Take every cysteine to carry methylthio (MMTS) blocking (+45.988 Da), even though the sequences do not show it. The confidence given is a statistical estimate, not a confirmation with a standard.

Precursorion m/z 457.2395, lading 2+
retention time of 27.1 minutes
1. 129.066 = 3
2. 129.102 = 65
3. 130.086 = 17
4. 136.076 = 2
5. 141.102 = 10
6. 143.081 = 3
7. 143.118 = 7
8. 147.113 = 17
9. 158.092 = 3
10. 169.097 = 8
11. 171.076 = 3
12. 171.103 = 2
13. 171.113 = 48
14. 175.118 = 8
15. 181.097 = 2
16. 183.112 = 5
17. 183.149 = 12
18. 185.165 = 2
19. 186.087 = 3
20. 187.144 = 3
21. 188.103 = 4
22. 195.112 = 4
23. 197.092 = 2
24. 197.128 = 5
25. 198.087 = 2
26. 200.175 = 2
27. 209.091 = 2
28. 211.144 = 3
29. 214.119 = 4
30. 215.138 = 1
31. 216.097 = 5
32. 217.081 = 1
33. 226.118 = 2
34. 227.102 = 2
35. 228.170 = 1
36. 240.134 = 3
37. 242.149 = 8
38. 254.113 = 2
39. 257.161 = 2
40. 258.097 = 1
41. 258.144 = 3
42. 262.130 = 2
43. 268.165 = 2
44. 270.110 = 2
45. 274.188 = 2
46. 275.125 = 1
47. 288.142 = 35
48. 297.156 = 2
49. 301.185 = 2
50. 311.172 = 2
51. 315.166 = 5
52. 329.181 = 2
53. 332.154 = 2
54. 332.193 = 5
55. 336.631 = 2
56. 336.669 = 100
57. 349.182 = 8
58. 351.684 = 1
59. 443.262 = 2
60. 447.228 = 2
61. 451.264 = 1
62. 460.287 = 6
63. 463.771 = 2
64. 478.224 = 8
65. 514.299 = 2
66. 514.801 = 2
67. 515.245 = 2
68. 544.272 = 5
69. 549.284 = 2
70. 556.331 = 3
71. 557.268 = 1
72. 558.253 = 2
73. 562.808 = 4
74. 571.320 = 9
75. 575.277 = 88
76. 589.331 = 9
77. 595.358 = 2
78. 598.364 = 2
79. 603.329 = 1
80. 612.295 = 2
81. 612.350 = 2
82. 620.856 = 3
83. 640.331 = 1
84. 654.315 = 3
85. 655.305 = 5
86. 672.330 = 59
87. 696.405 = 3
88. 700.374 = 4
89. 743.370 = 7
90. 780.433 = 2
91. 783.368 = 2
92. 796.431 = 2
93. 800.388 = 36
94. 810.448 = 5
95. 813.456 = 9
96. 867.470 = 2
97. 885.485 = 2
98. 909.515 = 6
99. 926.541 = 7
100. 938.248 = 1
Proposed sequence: LGAPPESSR, confident, 99%
Explained intensity: 60% | Measured neutral mass: 912.464 Da | Order not fixed by the main ion series: none
What each peak is: [(129.066, "int. GA"), (141.102, "int. AP-CO"), (143.118, "a(2)"), (158.092, "y(1)-NH3"), (169.097, "int. AP"), (171.113, "b(2)"), (175.118, "y(1)"), (195.112, "int. PP"), (209.091, "int. PE-H2O"), (217.081, "int. ES"), (226.118, "int. GAP"), (227.102, "int. PE"), (242.149, "b(3)"), (288.142, "y(5) 2+"), (332.154, "y(3)-NH3"), (336.669, "y(6) 2+"), (349.182, "y(3)"), (478.224, "y(4)"), (557.268, "y(5)-H2O"), (558.253, "y(5)-NH3"), (575.277, "y(5)"), (654.315, "y(6)-H2O"), (655.305, "y(6)-NH3"), (672.330, "y(6)"), (743.370, "y(7)"), (783.368, "y(8)-NH3"), (800.388, "y(8)")]
Probably co-isolated: KVNTLIRPDGQK, charge 3, m/z 456.94; its peaks: y(1) 147.113, b(2) 228.170, y(3) 332.193, b(4) 443.262, y(5) 544.272, y(6) 700.374, y(7) 813.456, y(8) 926.541

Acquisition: The biological material was derived from Marchantia polymorpha. Protease: trypsin. Note that the data were acquired on Orbitrap Exploris 480 with HCD fragmentation.